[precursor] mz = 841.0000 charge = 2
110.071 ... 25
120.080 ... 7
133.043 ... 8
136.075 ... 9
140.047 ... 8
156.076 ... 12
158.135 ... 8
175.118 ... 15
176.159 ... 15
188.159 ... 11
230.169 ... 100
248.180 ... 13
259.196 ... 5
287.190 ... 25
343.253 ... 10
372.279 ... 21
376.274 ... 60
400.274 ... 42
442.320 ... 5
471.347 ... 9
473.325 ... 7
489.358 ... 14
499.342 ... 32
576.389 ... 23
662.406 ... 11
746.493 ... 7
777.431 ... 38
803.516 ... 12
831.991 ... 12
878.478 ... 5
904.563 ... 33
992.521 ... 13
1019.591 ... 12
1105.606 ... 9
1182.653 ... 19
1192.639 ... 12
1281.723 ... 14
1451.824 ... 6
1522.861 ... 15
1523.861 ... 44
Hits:
1) (tmt)-GIVYDTGGLSIK(tmt) [0.99]
Modifications: a TMT 6/10/11-plex tag on the N-terminus and a TMT 6/10/11-plex tag on K12 | Formula: C71[13C]8H131N15[15N]2O22 | Calculated monoisotopic mass: 1679.9864 Da | Intensity explained: 72% | Cleavages seen: 11 of 11 | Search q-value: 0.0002 | Protein's organism: Nematostella vectensis | Neutral mass: 1679.985 Da | Order taken from the database: none
Peak annotations: imm Y at 136.075 | intact tag at 230.169 | a1 at 259.196 | b1 at 287.190 | a2 at 372.279 | y1 at 376.274 | b2 at 400.274 | a3 at 471.347 | y2 at 489.358 | b3 at 499.342 | y3 at 576.389 | b4 at 662.406 | y5 at 746.493 | b5 at 777.431 | y6 at 803.516 | prec-18^2+ at 831.991 | b6 at 878.478 | y7 at 904.563 | b8 at 992.521 | y8 at 1019.591 | b9 at 1105.606 | y9 at 1182.653 | b10 at 1192.639 | y10 at 1281.723

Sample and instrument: In terms of species, the sample is from Nematostella vectensis. Conditions of this sample: material: decellularized mesoglea (extracellular matrix). Protein cleavage by trypsin. Tandem mass spectra were obtained on Q Exactive.